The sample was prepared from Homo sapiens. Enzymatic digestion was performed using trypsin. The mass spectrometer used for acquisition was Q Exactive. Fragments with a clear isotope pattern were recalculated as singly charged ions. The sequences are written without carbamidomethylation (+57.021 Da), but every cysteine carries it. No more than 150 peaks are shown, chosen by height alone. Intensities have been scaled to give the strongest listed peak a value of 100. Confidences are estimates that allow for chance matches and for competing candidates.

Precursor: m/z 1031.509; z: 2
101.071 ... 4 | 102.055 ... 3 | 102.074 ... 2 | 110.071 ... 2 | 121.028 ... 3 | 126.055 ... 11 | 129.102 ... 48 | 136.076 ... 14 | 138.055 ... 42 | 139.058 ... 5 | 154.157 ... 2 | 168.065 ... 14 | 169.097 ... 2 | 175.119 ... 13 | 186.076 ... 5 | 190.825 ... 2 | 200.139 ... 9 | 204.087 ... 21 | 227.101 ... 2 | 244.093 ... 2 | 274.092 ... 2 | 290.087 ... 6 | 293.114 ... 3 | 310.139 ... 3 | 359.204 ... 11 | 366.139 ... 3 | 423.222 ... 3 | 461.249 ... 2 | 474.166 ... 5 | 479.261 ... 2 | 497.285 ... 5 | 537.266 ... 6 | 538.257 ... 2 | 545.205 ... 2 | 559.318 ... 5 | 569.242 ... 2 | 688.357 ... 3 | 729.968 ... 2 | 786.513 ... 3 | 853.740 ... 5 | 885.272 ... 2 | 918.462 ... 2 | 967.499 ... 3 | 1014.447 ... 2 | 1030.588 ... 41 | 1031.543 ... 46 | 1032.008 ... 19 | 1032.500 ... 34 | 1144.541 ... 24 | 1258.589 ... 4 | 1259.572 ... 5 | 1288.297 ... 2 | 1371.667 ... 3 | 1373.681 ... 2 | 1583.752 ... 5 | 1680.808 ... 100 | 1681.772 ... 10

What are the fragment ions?
175.119 y1 +R, 359.204 y3 +PS, 559.318 y5 +SI, 688.357 y6 +E, 1258.589 y11, 1371.667 y12 +L, 1583.752 y14 +PD, 1680.808 y15 +P, 479.261 b5, 918.462 b9, 461.249 b5-H2O, 310.139 int. PPD, 423.222 int. PPDL, 537.266 int. PPDLN, 101.071 immonium Q, 102.055 immonium E

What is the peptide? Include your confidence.
[-17.0265]-QAAKPPDLNPETEESIPSR (confidence 99%)

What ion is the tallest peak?
Peak m/z 1680.808 -> y15: the last 15 residues (PPDLNPETEESIPSR), charge 1+.

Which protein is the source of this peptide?
Histone-lysine N-methyltransferase 2A (KMT2A, Q03164), residues 1665 to 1683.

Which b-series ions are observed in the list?
b5 and b9.